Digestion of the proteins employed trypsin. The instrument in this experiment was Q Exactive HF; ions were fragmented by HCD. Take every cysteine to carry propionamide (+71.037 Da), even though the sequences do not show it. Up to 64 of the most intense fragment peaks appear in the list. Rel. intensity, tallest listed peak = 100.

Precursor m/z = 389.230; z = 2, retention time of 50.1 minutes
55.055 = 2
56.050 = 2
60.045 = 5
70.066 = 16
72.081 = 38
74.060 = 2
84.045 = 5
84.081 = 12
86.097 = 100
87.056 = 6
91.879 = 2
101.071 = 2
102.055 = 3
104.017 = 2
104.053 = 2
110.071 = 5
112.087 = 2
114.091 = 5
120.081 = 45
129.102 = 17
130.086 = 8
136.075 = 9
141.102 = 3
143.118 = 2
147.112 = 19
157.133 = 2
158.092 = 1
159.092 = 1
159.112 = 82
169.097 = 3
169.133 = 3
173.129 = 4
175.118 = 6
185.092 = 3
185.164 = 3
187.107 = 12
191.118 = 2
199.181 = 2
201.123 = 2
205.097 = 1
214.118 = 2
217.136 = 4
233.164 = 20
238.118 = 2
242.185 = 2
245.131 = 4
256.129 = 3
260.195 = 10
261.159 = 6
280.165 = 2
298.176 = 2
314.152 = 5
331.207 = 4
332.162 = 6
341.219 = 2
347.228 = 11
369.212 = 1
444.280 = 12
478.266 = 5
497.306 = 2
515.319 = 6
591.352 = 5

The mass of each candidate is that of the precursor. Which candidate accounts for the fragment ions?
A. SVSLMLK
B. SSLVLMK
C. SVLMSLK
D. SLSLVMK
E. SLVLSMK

The answer is C. Tally of matched b and y ions: 4 for A, 1 for B, 6 for C, 2 for D and 3 for E.

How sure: 0.99
Fragment assignments:
- y1, 147.112
- y2, 260.195
- y3, 347.228
- y4, 478.266
- y5, 591.352
- b2, 187.107
- y1-18, 129.102
- y1-17, 130.086
- y2-18, 242.185
- b2-18, 169.097
- a1, 60.045
- a2, 159.112
- int. SL-28, 173.129
- int. SL, 201.123
- int. LM-28, 217.136
- int. LM, 245.131
- int. LMS-18, 314.152
- int. LMS, 332.162
- immonium V, 72.081
- immonium K-17, 84.081
- immonium L/I, 86.097
- immonium M, 104.053